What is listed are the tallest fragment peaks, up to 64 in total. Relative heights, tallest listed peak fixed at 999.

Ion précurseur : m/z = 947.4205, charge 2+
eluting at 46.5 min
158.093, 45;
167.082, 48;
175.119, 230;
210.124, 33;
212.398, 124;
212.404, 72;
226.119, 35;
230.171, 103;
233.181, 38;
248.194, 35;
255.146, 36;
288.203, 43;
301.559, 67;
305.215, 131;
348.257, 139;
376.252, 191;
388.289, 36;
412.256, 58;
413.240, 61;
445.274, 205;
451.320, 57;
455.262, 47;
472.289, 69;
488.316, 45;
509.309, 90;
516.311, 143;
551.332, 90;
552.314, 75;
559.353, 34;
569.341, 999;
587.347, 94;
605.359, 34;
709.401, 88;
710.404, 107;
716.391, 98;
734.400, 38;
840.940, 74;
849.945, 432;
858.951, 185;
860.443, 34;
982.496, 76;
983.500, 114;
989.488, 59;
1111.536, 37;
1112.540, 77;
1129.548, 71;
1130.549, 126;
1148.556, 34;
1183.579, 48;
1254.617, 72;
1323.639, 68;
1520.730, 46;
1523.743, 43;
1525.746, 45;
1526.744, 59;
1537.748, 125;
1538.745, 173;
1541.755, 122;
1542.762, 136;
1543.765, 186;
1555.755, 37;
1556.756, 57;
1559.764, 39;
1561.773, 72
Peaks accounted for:
175.12,y1 +R
288.20,y2 +L
472.29,y4 +PS
569.34,y5 +P
376.25,b1 +(+304.21)-A
158.09,y1-NH3
455.26,y4-NH3
551.33,y5-H2O
552.31,y5-NH3
709.40,y7-H3PO4
982.50,y10-H3PO4
1111.54,y11-H3PO4
445.27,b2-H3PO4
516.31,b3-H3PO4
587.35,b4-H3PO4
716.39,b5-H3PO4
860.44,b7-H3PO4
989.49,b8-H3PO4
348.26,a1
305.22,intact tag
Sequence: (+304.21)-AS(+79.97)AAEGSEAS(+79.97)PPSLR
Match probability: 0.99
Modified residues: a TMTpro tag on the N-terminus, phosphorylation on S2 and phosphorylation on S10
Formula: C66[13C]7H123N19[15N]2O33P2
Theoretical neutral mass: 1892.8243 Da
Precursor error: +1.1 ppm
Bond coverage: 5 of 14
Protein: Kelch repeat and BTB domain-containing protein 11 (Kbtbd11, Q8BNW9)
Protein's organism: Mus musculus
Neutral mass: 1892.826 Da

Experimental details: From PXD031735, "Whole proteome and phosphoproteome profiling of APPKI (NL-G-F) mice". Sample from Mus musculus. Sample details: material: brain. Protease for the digest: trypsin. Fragmentation was carried out by HCD, with Q Exactive HF as the instrument.